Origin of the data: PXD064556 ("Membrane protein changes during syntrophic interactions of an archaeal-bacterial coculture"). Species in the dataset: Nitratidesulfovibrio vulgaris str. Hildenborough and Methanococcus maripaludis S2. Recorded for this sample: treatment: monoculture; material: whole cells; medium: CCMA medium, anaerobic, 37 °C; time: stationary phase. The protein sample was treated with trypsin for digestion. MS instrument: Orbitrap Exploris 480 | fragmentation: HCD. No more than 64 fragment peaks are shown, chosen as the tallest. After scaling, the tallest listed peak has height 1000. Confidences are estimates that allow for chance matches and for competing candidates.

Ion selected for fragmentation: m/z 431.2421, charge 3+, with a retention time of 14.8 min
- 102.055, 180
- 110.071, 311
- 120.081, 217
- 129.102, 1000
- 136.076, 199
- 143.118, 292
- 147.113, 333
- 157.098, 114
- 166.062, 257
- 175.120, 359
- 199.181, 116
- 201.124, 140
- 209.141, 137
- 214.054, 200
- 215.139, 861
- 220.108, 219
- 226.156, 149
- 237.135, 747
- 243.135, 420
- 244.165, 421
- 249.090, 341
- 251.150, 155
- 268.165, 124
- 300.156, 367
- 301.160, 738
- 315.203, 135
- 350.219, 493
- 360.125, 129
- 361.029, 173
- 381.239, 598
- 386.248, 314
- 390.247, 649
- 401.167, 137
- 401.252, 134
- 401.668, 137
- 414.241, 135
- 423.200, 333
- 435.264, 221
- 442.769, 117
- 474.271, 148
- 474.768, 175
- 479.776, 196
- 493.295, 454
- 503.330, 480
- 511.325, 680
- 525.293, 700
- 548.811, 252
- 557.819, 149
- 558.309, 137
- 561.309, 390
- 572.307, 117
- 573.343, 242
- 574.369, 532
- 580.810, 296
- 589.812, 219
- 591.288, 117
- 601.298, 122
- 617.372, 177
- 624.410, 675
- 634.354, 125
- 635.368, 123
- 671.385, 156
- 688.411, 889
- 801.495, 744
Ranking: {"LETM[+15.9949]INAISKR": "near certain"}
PTMs: oxidation on M4; Precursor error: +6.1 ppm; Share of listed intensity explained: 37%; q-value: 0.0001; Taxon: Methanococcus maripaludis
Peak annotations: 102.055 is Imm-E; 175.120 is y1; 215.139 is a2; 243.135 is b2; 390.247 is y3; 401.252 is y7²⁺; 442.769 is y8-CH4SO²⁺; 474.768 is y8²⁺; 493.295 is y9-CH4SO²⁺; 503.330 is y4; 525.293 is y9²⁺; 557.819 is y10-CH4SO²⁺; 574.369 is y5; 580.810 is y10-H2O²⁺; 589.812 is y10²⁺; 671.385 is y6-NH3; 688.411 is y6; 801.495 is y7
Likely co-fragmented peptide: VHLPVAPK (2+), giving 147.113 is y1; 237.135 is b2; 244.165 is y2; 315.203 is y3; 350.219 is b3; 511.325 is y5; 624.410 is y6